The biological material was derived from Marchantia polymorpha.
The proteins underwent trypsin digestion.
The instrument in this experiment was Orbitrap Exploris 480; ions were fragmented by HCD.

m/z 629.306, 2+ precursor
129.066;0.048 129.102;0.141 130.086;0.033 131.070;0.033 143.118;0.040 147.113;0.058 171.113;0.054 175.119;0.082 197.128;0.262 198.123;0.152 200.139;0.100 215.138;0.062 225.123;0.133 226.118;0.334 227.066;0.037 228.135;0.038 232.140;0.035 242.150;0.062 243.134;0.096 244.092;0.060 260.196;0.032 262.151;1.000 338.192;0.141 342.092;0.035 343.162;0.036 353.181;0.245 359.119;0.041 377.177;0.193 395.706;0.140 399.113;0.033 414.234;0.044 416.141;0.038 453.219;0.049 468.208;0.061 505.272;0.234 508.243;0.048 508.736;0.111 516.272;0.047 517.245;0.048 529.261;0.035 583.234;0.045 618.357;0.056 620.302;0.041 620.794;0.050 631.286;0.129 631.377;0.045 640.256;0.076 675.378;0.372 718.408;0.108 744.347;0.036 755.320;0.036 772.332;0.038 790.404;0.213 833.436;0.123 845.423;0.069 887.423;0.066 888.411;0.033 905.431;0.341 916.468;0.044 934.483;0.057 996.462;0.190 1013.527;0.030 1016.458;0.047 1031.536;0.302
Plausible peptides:
1. [-17.0265]-QLQDDGLKDSR	high, 99%
Modifications: cyclisation to pyroglutamate on the N-terminus
Formula: C51H84N16O21
Theoretical neutral mass: 1256.5997 Da
Cleavages seen: 9 of 10
Fragment annotation: 143.118 (int. GL-CO), 171.113 (int. GL), 175.119 (y1), 197.128 (a2), 225.123 (b2), 242.150 (int. LQ), 244.092 (int. QD), 262.151 (y2), 338.192 (y6++), 353.181 (b3), 359.119 (int. QDD), 377.177 (y3), 395.706 (y7++), 414.234 (int. DGLK), 416.141 (int. QDDG), 453.219 (y8++), 468.208 (b4), 505.272 (y4), 508.243 (y9-H2O++), 508.736 (y9-NH3++), 517.245 (y9++), 583.234 (b5), 618.357 (y5), 620.302 (precursor-H2O++), 620.794 (precursor-NH3++), 640.256 (b6), 675.378 (y6), 790.404 (y7), 887.423 (y8-H2O), 888.411 (y8-NH3), 905.431 (y8), 996.462 (b9), 1016.458 (y9-NH3)